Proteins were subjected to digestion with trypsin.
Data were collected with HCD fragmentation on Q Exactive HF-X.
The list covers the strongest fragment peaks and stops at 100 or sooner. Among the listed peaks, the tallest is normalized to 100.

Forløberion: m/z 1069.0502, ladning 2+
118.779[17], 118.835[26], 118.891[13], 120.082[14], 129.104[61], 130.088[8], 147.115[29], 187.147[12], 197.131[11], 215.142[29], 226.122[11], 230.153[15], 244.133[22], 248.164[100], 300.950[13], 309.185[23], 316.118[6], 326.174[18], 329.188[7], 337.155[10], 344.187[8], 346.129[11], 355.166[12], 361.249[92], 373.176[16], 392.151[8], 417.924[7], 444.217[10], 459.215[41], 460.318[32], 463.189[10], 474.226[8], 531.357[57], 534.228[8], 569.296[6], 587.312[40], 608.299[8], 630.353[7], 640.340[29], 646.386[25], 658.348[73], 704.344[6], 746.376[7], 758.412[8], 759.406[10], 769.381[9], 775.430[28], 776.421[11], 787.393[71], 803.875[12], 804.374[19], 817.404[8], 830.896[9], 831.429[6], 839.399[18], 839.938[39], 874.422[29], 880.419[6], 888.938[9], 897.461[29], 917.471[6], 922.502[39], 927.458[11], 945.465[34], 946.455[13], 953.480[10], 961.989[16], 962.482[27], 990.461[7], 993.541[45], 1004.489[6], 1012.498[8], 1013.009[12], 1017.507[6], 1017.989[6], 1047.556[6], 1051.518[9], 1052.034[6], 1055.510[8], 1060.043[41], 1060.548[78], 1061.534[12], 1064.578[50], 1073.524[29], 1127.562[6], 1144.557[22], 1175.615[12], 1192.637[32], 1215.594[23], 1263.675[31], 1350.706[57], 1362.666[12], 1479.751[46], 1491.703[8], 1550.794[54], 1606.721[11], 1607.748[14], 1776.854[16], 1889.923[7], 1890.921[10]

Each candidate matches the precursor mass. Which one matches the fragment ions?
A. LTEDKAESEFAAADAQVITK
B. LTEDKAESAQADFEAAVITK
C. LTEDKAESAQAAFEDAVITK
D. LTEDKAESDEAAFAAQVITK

The answer is LTEDKAESAQAAFEDAVITK, option C.

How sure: confident, 99%
Fragment ions: 147.115 y1, 248.164 y2, 361.249 y3, 460.318 y4, 531.357 y5, 646.386 y6, 775.430 y7, 922.502 y8, 993.541 y9, 1064.578 y10, 1192.637 y11, 1263.675 y12, 1350.706 y13, 1479.751 y14, 1550.794 y15, 839.938 y16²⁺, 897.461 y17²⁺, 961.989 y18²⁺, 1012.498 y19²⁺, 215.142 b2, 344.187 b3, 459.215 b4, 587.312 b5, 658.348 b6, 787.393 b7, 874.422 b8, 945.465 b9, 1073.524 b10, 1144.557 b11, 1215.594 b12, 608.299 b12²⁺, 1362.666 b13, 1491.703 b14, 803.875 b15²⁺, 839.399 b16²⁺, 1776.854 b17, 1889.923 b18, 129.104 y1-H2O, 130.088 y1-NH3, 230.153 y2-H2O, 1047.556 y10-NH3, 1175.615 y11-NH3, 831.429 y16-NH3²⁺, 888.938 y17-NH3²⁺, 953.480 y18-NH3²⁺, 197.131 b2-H2O, 326.174 b3-H2O, 569.296 b5-H2O, 640.340 b6-H2O, 769.381 b7-H2O, 927.458 b9-H2O, 1055.510 b10-H2O, 880.419 b17-NH3²⁺, 187.147 a2, 630.353 a6, 917.471 a9, 1060.043 precursor-H2O²⁺, 1060.548 precursor-NH3²⁺, 244.133 int. DK, 316.118 int. EDA, 329.188 int. KAE, 346.129 int. TED, 355.166 int. EDK-H2O, 373.176 int. EDK, 392.151 int. FED, 444.217 int. EDKA, 463.189 int. AFED, 474.226 int. TEDK, 120.082 immonium F, 804.374 b15²⁺ 13C, 1013.009 y19²⁺ 13C, 1890.921 b18 13C